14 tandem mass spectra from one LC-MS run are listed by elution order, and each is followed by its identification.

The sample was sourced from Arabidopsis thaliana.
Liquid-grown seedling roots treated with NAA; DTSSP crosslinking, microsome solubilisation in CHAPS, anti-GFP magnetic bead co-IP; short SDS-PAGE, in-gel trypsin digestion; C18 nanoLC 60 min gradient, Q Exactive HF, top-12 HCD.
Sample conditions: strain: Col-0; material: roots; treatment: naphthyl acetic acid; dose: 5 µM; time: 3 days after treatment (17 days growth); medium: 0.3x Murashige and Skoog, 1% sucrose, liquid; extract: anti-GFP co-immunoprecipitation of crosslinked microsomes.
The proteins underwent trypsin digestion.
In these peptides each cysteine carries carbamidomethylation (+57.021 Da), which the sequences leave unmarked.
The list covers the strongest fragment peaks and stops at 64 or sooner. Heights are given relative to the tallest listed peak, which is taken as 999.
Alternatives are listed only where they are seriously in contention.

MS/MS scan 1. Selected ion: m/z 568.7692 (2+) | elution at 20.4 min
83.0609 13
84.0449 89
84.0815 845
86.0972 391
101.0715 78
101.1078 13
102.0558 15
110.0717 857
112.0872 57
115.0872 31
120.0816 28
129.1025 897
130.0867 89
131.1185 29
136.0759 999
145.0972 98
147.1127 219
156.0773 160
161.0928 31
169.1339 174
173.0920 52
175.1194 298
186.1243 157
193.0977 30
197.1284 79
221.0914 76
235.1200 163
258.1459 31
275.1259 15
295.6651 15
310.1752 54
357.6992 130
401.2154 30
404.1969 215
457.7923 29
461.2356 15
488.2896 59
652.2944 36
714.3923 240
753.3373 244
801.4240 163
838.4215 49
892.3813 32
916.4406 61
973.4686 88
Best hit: YGDSPENAKR, probability 0.99
Modified residues: none
Monoisotopic mass: 1135.5258 Da
Error: -1.7 ppm
Share of listed intensity explained: 43%
Bond coverage: 6 of 9
Labelled peaks: 84.04: E-H2O immonium, 84.08: K-NH3 immonium, 101.11: K immonium, 102.06: E immonium, 112.09: R-NH3 immonium, 136.08: Y immonium, 175.12: y1, 193.10: a2, 221.09: b2, 357.70: y6^2+, 401.22: y7^2+, 488.29: y4, 714.39: y6, 801.42: y7, 916.44: y8, 973.47: y9

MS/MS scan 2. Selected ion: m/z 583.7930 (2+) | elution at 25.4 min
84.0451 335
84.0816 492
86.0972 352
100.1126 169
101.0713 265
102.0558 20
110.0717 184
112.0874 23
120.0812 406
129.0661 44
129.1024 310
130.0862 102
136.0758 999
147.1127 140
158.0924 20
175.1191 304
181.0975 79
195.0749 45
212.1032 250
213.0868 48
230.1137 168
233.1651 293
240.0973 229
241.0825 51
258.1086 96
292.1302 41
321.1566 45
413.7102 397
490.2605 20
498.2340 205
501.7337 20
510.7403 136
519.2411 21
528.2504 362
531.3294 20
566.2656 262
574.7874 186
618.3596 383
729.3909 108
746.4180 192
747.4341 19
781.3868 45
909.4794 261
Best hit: QEYQSLRDK, probability 0.99
Modified residues: none
Monoisotopic mass: 1165.5728 Da
Error: -1.1 ppm
Share of listed intensity explained: 61%
Bond coverage: 5 of 8
Labelled peaks: 84.05: E-H2O immonium, 84.08: K-NH3 immonium, 86.10: L/I immonium, 101.07: a1, 102.06: E immonium, 112.09: R-NH3 immonium, 129.10: y1-H2O, 130.09: y1-NH3, 136.08: Y immonium, 147.11: y1, 230.11: a2, 240.10: b2-H2O, 241.08: b2-NH3, 258.11: b2, 292.13: int. YQ, 501.73: b8-H2O^2+, 510.74: b8^2+, 531.33: y4, 574.79: p-H2O^2+, 618.36: y5, 729.39: y6-NH3, 746.42: y6, 909.48: y7

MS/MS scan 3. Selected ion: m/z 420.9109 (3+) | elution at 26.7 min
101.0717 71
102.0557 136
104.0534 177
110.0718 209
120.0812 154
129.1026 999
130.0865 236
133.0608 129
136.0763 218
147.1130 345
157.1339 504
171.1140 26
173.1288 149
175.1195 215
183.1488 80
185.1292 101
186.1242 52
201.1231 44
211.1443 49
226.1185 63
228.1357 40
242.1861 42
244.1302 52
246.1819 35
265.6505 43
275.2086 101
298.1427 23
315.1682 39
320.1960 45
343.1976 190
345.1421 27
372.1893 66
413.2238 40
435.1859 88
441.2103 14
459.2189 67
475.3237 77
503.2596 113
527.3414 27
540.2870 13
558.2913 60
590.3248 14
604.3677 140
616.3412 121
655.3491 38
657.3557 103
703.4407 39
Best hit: DKQSVVESIKK, probability 0.99
Modified residues: none
Monoisotopic mass: 1259.7085 Da
Error: +1.9 ppm
Share of listed intensity explained: 47%
Bond coverage: 8 of 10
Labelled peaks: 101.07: Q immonium, 102.06: E immonium, 129.10: y1-H2O, 130.09: y1-NH3, 147.11: y1, 226.12: b2-H2O, 244.13: b2, 275.21: y2, 315.17: int. QSV, 372.19: b3, 441.21: b4-H2O, 459.22: b4, 475.32: y4, 540.29: b5-H2O, 558.29: b5, 604.37: y5, 657.36: b6, 703.44: y6

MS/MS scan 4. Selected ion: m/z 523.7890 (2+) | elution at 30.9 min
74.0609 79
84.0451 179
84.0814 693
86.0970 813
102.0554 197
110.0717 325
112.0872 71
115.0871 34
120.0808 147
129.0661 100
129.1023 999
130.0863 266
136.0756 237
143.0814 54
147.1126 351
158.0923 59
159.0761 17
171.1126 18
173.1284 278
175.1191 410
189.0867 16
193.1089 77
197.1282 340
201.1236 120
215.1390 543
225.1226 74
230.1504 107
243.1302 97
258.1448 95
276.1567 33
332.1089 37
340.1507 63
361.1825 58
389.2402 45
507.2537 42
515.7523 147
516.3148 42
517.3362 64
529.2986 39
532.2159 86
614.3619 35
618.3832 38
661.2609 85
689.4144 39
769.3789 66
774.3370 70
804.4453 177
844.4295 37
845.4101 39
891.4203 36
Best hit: EIDATKLEK, probability 0.99
Modified residues: none
Monoisotopic mass: 1045.5655 Da
Error: -2.0 ppm
Share of listed intensity explained: 60%
Bond coverage: 7 of 8
Labelled peaks: 74.06: T immonium, 84.05: E-H2O immonium, 84.08: K-NH3 immonium, 86.10: L/I immonium, 102.06: a1, 129.10: y1-H2O, 130.09: y1-NH3, 147.11: y1, 215.14: a2, 225.12: b2-H2O, 243.13: b2, 258.14: y2-H2O, 276.16: y2, 340.15: b3-H2O, 389.24: y3, 517.34: y4, 618.38: y5, 689.41: y6, 804.45: y7
Another precursor seems to contribute: RMEDEIVR [z=2] - 175.12: y1, 516.31: y4, 532.22: b4, 661.26: b5, 891.42: y7

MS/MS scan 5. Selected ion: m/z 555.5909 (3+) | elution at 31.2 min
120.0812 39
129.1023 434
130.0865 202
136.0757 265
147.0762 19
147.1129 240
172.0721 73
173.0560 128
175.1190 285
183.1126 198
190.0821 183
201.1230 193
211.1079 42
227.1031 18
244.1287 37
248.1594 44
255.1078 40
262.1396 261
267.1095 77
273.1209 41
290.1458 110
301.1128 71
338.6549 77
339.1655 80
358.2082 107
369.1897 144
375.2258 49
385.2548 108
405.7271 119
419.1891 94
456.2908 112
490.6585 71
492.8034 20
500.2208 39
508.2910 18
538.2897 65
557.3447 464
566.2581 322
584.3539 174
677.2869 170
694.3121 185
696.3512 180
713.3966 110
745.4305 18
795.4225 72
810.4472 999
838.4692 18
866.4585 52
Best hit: KIEHTDDCQYLDK, probability 0.99
Modified residues: only the fixed ones
Monoisotopic mass: 1663.7512 Da
Error: -0.2 ppm
Share of listed intensity explained: 23%
Bond coverage: 6 of 12
Labelled peaks: 129.10: y1-H2O, 130.09: y1-NH3, 136.08: Y immonium, 147.11: y1, 244.13: y2-H2O, 262.14: y2, 375.23: y3, 500.22: b8^2+, 508.29: b4, 538.29: y4

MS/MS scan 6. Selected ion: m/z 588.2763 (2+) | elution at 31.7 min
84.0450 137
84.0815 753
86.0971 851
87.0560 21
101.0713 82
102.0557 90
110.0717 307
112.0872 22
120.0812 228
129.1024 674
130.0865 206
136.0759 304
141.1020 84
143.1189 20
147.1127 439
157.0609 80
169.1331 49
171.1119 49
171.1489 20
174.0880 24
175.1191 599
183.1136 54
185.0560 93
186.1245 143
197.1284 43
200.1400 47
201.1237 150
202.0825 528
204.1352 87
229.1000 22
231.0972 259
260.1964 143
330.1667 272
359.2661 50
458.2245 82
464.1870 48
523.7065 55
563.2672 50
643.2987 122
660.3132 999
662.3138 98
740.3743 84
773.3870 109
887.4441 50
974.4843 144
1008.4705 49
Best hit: SNSNLPVCER, probability 0.99
Modified residues: only the fixed ones
Monoisotopic mass: 1174.5401 Da
Error: -1.7 ppm
Share of listed intensity explained: 45%
Bond coverage: 7 of 9
Labelled peaks: 84.05: E-H2O immonium, 86.10: L/I immonium, 87.06: N immonium, 102.06: E immonium, 112.09: R-NH3 immonium, 169.13: int. PV-CO, 174.09: a2, 175.12: y1, 185.06: b2-NH3, 197.13: int. PV, 202.08: b2, 464.19: y3, 563.27: y4, 643.30: y5-NH3, 660.31: y5, 773.39: y6, 887.44: y7, 974.48: y8

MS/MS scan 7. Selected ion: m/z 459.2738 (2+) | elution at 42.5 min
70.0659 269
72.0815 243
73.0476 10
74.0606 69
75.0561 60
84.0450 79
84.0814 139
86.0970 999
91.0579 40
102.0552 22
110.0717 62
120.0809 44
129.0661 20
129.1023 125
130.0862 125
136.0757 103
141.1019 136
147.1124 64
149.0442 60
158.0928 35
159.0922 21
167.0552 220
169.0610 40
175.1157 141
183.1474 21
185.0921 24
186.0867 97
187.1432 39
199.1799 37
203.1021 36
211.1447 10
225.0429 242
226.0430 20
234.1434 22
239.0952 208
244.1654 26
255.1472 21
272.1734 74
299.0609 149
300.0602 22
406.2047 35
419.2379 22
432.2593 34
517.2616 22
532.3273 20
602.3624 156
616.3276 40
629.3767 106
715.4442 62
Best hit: TTIGISVAR, probability 0.98
Modified residues: none
Monoisotopic mass: 916.5342 Da
Error: -1.2 ppm
Share of listed intensity explained: 39%
Bond coverage: 4 of 8
Labelled peaks: 72.08: V immonium, 74.06: a1, 86.10: L/I immonium, 158.09: y1-NH3, 175.12: y1, 185.09: b2-H2O, 203.10: b2, 432.26: y4, 602.36: y6, 715.44: y7

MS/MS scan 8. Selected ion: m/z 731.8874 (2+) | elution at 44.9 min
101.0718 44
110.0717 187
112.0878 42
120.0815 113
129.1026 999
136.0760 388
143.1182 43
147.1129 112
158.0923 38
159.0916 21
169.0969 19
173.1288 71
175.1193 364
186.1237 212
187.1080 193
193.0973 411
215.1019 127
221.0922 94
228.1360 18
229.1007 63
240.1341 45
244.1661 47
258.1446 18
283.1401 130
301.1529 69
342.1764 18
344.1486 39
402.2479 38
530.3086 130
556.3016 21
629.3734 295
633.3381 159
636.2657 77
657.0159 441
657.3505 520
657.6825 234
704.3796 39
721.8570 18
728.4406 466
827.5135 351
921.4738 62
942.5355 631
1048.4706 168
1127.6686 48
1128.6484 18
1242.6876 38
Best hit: GYDGKDVVVQNLR, probability 0.99
Modified residues: none
Monoisotopic mass: 1461.7576 Da
Error: +1.8 ppm
Share of listed intensity explained: 53%
Bond coverage: 9 of 12
Labelled peaks: 101.07: Q immonium, 112.09: R-NH3 immonium, 136.08: Y immonium, 158.09: y1-NH3, 175.12: y1, 186.12: int. GK, 187.11: int. DV-CO, 193.10: a2, 215.10: int. DV, 221.09: b2, 228.14: int. VQ, 301.15: int. DGK, 342.18: int. VQN, 402.25: y3, 530.31: y4, 629.37: y5, 636.27: b6, 728.44: y6, 827.51: y7, 942.54: y8, 1127.67: y10, 1242.69: y11

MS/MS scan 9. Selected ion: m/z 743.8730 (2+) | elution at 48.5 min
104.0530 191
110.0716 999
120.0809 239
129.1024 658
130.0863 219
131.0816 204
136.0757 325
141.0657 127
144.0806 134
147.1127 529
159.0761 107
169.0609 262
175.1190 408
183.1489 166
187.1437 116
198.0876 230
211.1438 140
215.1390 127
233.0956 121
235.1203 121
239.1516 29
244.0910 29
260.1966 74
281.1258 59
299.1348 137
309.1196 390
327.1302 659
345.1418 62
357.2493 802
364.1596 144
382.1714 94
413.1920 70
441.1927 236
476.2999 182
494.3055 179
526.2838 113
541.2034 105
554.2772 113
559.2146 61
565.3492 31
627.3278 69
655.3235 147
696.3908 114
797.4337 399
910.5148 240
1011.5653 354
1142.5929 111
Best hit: EGGTMTLTMAHPLK, probability 0.99
Modified residues: none
Monoisotopic mass: 1485.7320 Da
Error: -0.4 ppm
Share of listed intensity explained: 70%
Bond coverage: 11 of 13
Labelled peaks: 104.05: M immonium, 110.07: H immonium, 129.10: y1-H2O, 130.09: y1-NH3, 147.11: y1, 159.08: a2, 169.06: b2-H2O, 183.15: int. PL-CO, 187.14: int. TL-CO, 211.14: int. PL, 215.14: int. TL, 233.10: int. TM, 235.12: int. HP, 244.09: b3, 260.20: y2, 327.13: b4-H2O, 345.14: b4, 357.25: y3, 441.19: int. TMAH, 476.30: y4-H2O, 494.31: y4, 559.21: b6-H2O, 565.35: y5, 696.39: y6, 797.43: y7, 910.51: y8, 1011.57: y9, 1142.59: y10

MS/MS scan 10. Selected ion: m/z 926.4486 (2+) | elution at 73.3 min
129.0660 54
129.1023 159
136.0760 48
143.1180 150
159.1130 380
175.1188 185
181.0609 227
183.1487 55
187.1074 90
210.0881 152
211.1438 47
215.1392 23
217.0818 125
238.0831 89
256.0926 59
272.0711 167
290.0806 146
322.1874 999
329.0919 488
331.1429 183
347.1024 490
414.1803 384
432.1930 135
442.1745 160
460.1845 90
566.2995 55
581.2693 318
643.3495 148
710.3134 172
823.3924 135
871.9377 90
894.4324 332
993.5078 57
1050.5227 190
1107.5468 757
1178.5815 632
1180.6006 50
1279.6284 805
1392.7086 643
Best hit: ECGILTAGGVAIEGSDFR, probability 0.99
Modified residues: only the fixed ones
Monoisotopic mass: 1850.8833 Da
Error: -0.3 ppm
Share of listed intensity explained: 76%
Bond coverage: 14 of 17
Labelled peaks: 129.07: int. AG, 175.12: y1, 215.14: int. LT, 272.07: b2-H2O, 290.08: b2, 322.19: y2, 329.09: b3-H2O, 331.14: int. CGI, 347.10: b3, 432.19: a4, 442.17: b4-H2O, 460.18: b4, 581.27: y5, 710.31: y6, 823.39: y7, 894.43: y8, 993.51: y9, 1050.52: y10, 1107.55: y11, 1178.58: y12, 1279.63: y13, 1392.71: y14

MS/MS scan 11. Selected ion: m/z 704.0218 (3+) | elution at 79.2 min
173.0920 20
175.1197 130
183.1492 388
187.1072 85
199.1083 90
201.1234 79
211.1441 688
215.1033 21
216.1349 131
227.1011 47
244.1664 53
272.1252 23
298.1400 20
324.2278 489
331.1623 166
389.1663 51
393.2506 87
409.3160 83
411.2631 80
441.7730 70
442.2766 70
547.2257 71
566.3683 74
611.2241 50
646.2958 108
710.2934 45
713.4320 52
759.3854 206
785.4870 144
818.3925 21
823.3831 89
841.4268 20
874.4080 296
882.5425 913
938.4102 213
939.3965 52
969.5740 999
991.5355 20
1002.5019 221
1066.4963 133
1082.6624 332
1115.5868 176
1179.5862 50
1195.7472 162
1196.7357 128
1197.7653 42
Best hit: SKDVTATDILKDLVEM[Oxidation]CR, probability 0.90
Modified residues: oxidation on M16
Monoisotopic mass: 2109.0446 Da
Error: -0.5 ppm
Share of listed intensity explained: 28%
Bond coverage: 10 of 17
Labelled peaks: 175.12: y1, 199.11: b2-NH3, 216.13: b2, 331.16: b3, 611.22: y4, 646.30: y5-CH4SO, 710.29: y5, 759.39: y6-CH4SO, 818.39: b8, 823.38: y6, 874.41: y7-CH4SO, 938.41: y7, 1002.50: y8-CH4SO, 1066.50: y8, 1115.59: y9-CH4SO, 1179.59: y9
Another precursor seems to contribute: LPLISPPTVTVLR [z=2] - 211.14: b2, 324.23: b3, 785.49: y7, 882.54: y8, 969.57: y9, 1082.66: y10, 1195.75: y11

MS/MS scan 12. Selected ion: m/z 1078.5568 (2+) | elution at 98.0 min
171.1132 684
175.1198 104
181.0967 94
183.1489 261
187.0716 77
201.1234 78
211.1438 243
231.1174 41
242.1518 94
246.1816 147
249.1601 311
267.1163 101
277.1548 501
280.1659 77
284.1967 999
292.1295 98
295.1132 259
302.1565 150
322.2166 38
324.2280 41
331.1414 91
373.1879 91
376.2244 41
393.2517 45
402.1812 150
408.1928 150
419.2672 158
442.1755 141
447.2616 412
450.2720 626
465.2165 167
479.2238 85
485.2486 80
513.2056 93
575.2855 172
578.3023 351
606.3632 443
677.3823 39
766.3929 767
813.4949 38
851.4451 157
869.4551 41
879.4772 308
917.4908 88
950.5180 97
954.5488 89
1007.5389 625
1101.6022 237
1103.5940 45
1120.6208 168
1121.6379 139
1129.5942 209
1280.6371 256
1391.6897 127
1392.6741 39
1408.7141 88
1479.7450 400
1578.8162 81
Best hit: AVLYMVAQCLGAICGVGFVK, probability 0.99
Modified residues: only the fixed ones
Monoisotopic mass: 2155.0992 Da
Error: -0.1 ppm
Share of listed intensity explained: 74%
Bond coverage: 15 of 19
Labelled peaks: 171.11: b2, 231.12: int. MV, 242.15: int. LGA, 246.18: y2, 249.16: int. LY-CO, 267.12: int. YM-CO, 277.15: int. LY, 284.20: b3, 295.11: int. YM, 302.16: int. MVA, 331.14: int. CLG, 376.22: y3-NH3, 393.25: y3, 402.18: int. QCL, 408.19: int. LYM, 419.27: a4, 447.26: b4, 450.27: y4, 465.22: int. YMVA, 578.30: b5, 606.36: y6, 766.39: y7, 879.48: y8, 950.52: y9, 1007.54: y10, 1103.59: y11-NH3, 1120.62: y11, 1391.69: y13-NH3, 1408.71: y13, 1479.75: y14, 1578.82: y15

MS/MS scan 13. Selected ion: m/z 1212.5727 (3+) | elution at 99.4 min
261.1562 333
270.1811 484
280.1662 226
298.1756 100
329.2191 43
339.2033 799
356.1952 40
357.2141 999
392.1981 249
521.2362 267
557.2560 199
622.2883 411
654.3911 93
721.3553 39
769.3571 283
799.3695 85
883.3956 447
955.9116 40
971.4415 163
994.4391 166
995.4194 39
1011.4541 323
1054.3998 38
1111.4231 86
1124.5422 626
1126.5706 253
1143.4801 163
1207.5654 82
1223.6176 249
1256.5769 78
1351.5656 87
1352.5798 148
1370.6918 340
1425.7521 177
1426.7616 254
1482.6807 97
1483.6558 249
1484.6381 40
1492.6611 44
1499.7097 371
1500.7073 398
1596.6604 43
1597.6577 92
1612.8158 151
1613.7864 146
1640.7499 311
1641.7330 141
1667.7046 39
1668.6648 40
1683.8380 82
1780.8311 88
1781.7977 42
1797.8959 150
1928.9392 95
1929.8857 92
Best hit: DKLPSIGSDLEGDGDAHMNALEFVLQNFTEMNK, probability 0.99
Modified residues: none
Monoisotopic mass: 3634.6920 Da
Error: +1.2 ppm
Share of listed intensity explained: 69%
Bond coverage: 17 of 32
Labelled peaks: 261.16: y2, 280.17: int. LPS-H2O, 298.18: int. LPS, 329.22: a3, 339.20: b3-H2O, 356.20: int. LQN, 357.21: b3, 392.20: y3, 521.24: y4, 557.26: int. PSIGSD, 622.29: y5, 654.39: b6, 769.36: y6, 883.40: y7, 994.44: y8-NH3, 1011.45: y8, 1124.54: y9, 1223.62: y10, 1256.58: b24^2+, 1370.69: y11, 1482.68: b15-NH3, 1499.71: b15, 1500.71: b15 isotope, 1612.82: y13, 1683.84: y14, 1780.83: y15-NH3, 1797.90: y15, 1928.94: y16

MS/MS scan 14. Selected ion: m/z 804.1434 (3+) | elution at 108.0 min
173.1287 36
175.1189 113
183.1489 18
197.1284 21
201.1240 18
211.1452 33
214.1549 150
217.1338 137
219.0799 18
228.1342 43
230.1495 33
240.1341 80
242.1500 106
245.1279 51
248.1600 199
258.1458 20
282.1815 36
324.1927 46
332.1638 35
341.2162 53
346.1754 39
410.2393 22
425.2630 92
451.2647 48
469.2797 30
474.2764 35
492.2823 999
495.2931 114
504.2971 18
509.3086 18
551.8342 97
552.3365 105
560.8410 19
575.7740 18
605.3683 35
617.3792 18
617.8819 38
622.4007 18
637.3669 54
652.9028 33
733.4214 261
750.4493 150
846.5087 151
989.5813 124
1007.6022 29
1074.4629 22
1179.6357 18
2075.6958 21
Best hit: QIVQPAIVASILAM[Oxidation]ILGAIPFTK, probability 0.99
Modified residues: oxidation on M14
Monoisotopic mass: 2409.4069 Da
Error: +0.6 ppm
Share of listed intensity explained: 80%
Bond coverage: 11 of 22
Labelled peaks: 173.13: int. SI-CO, 183.15: int. IP-CO, 201.12: int. SI, 211.15: int. IP, 214.15: a2, 217.13: int. PF-CO, 219.08: int. AM[Oxidation], 228.13: int. VQ, 230.15: y2-H2O, 240.13: int. VAS-H2O, 242.15: b2, 245.13: int. PF, 248.16: y2, 258.15: int. VAS, 282.18: int. PAI, 324.19: b3-NH3, 332.16: int. LAM[Oxidation], 341.22: b3, 346.18: int. PFT, 410.24: int. QPAI, 451.26: b4-H2O, 469.28: b4, 474.28: y4-H2O, 492.28: y4, 605.37: y5, 637.37: b6, 733.42: y7, 750.45: b7, 846.51: y8, 989.58: b10-H2O, 1007.60: b10